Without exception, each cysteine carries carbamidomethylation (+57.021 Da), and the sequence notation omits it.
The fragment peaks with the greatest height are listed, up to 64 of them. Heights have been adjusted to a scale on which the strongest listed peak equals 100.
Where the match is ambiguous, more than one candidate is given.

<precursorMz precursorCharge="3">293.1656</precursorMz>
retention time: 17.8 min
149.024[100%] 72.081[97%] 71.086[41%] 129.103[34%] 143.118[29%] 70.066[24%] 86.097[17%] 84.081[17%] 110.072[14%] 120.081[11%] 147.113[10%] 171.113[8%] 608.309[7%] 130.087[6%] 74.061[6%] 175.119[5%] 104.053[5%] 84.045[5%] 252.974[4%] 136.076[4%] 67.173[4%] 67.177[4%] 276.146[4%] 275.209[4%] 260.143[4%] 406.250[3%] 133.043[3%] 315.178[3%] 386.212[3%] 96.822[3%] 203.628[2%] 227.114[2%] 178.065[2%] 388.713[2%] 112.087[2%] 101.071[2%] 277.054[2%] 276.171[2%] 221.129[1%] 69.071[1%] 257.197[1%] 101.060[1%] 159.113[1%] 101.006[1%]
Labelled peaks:
| m/z | ion |
|---|---|
| 147.113 | y_1 |
| 74.061 | y_1++ |
| 275.209 | y_2 |
| 406.250 | y_3 |
| 203.628 | y_3++ |
| 608.309 | y_5 |
| 260.143 | y_7+++ |
| 171.113 | b_2 |
| 129.103 | y_1-H2O |
| 130.087 | y_1-NH3 |
| 257.197 | y_2-H2O |
| 143.118 | a_2 |
| 72.081 | immonium V |
| 84.081 | immonium K-NH3 |
| 104.053 | immonium M |
Interpretation: VAVSDMKK
Probability correct: 0.98
Molecular formula: C37H68N10O12S
Mass error: +1.2 ppm
Matched intensity: 47%
Backbone bonds with an ion: 6 of 7
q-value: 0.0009
From protein: Cytoplasmic aconitate hydratase (ACO1, P21399)
Position in protein: 380-387
Observed mass: 876.475 Da

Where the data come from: Biological source: Homo sapiens. Proteolytic enzyme: trypsin. Fragmentation: HCD; instrument: Q Exactive.